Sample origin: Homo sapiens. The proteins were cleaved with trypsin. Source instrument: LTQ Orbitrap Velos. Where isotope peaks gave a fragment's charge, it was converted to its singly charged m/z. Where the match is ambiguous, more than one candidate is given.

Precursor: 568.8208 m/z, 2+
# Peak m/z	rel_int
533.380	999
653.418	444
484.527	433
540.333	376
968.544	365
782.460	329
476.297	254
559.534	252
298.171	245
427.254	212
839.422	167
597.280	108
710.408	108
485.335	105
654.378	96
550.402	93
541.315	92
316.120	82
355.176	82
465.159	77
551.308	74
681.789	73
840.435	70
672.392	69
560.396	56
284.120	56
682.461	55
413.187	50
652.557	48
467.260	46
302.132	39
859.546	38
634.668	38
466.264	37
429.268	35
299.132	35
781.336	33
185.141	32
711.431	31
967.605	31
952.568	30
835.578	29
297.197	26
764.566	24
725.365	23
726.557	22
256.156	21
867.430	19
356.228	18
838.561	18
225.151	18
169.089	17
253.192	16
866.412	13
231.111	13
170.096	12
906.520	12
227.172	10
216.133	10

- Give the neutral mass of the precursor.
  Neutral mass: 1135.627 Da; formula: (m/z − 1.00728) × 2.

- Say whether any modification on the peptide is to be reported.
  Yes, a heavy SILAC label on R9.

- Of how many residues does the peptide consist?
  9 amino acid residues.

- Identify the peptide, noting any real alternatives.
  APWELLELR[+10.0083]
Confidence: secure
Not ruled out: none close

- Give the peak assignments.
    355.176 b3
  427.254 y3
  540.333 y4
  653.418 y5
  782.460 y6
  839.422 b7
  840.435 b7 iso1
  968.544 y7

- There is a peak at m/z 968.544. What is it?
  The peak at m/z 968.544 comes from y7, that is, the last 7 residues (WELLELR), charge 1+.

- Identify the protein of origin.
  Tyrosine--tRNA ligase, cytoplasmic (YARS1, P54577), residues 85 to 93.

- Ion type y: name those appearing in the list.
  y3, y4, y5, y6 and y7.